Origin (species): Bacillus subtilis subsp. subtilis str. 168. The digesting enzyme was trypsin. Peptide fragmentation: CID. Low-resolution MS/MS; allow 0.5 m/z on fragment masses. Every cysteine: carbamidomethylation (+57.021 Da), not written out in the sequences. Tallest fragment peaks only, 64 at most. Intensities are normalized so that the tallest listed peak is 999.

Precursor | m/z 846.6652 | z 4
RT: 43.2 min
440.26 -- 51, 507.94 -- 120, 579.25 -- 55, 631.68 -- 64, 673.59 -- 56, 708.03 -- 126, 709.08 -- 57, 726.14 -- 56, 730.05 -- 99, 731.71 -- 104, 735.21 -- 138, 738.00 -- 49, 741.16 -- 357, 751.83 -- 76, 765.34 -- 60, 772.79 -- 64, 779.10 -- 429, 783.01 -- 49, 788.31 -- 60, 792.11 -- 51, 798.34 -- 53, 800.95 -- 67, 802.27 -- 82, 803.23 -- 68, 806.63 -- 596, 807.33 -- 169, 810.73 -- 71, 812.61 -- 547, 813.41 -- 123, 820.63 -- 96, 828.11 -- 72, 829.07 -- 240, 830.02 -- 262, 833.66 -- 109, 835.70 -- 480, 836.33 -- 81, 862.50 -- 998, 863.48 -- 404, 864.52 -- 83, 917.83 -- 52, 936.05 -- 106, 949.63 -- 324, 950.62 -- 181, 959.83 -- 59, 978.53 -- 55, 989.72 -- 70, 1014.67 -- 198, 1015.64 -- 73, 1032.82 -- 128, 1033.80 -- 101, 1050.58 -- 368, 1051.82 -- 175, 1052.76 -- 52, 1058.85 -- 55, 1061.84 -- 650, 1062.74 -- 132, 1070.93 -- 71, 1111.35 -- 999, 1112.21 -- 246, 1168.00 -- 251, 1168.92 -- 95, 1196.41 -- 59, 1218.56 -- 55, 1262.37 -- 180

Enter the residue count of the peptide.
Number of residues: 31.

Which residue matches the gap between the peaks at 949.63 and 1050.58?
gap=100.95; residue=threonine (T); residue mass=101.05

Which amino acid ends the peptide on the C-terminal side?
Arginine, written R.

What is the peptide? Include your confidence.
METNVEKNSGTATEKPSLFGVITSPSVQFER (0.90)

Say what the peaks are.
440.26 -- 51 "unknown", 507.94 -- 120 "unknown", 579.25 -- 55 "y4", 631.68 -- 64 "unknown", 673.59 -- 56 "unknown", 708.03 -- 126 "unknown", 709.08 -- 57 "unknown", 726.14 -- 56 "unknown", 730.05 -- 99 "unknown", 731.71 -- 104 "unknown", 735.21 -- 138 "unknown", 738.00 -- 49 "unknown", 741.16 -- 357 "b21³⁺", 751.83 -- 76 "unknown", 765.34 -- 60 "y6", 772.79 -- 64 "unknown", 779.10 -- 429 "b22³⁺", 783.01 -- 49 "unknown", 788.31 -- 60 "unknown", 792.11 -- 51 "unknown", 798.34 -- 53 "unknown", 800.95 -- 67 "unknown", 802.27 -- 82 "b15-H2O²⁺ or b15-NH3²⁺", 803.23 -- 68 "unknown", 806.63 -- 596 "unknown", 807.33 -- 169 "unknown", 810.73 -- 71 "unknown", 812.61 -- 547 "b23³⁺", 813.41 -- 123 "unknown", 820.63 -- 96 "unknown", 828.11 -- 72 "unknown", 829.07 -- 240 "unknown", 830.02 -- 262 "unknown", 833.66 -- 109 "unknown", 835.70 -- 480 "unknown", 836.33 -- 81 "unknown", 862.50 -- 998 "y7", 863.48 -- 404 "y7 M+1", 864.52 -- 83 "unknown", 917.83 -- 52 "unknown", 936.05 -- 106 "b27³⁺", 949.63 -- 324 "y8", 950.62 -- 181 "y8 M+1", 959.83 -- 59 "unknown", 978.53 -- 55 "unknown", 989.72 -- 70 "unknown", 1014.67 -- 198 "unknown", 1015.64 -- 73 "unknown", 1032.82 -- 128 "unknown", 1033.80 -- 101 "unknown", 1050.58 -- 368 "y9", 1051.82 -- 175 "unknown", 1052.76 -- 52 "unknown", 1058.85 -- 55 "unknown", 1061.84 -- 650 "y19²⁺ or b20²⁺", 1062.74 -- 132 "unknown", 1070.93 -- 71 "unknown", 1111.35 -- 999 "b21²⁺", 1112.21 -- 246 "unknown", 1168.00 -- 251 "b22²⁺ or y22-NH3²⁺", 1168.92 -- 95 "unknown", 1196.41 -- 59 "unknown", 1218.56 -- 55 "unknown", 1262.37 -- 180 "unknown"

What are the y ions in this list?
y4, y6, y7, y8 and y9.

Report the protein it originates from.
Membrane protein YknW (yknW, O31709), residues 1 to 31.

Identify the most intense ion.
The peak at m/z 1111.35 is the ion b21²⁺, which here means the first 21 residues (METNVEKNSGTATEKPSLFGV), charge 2+.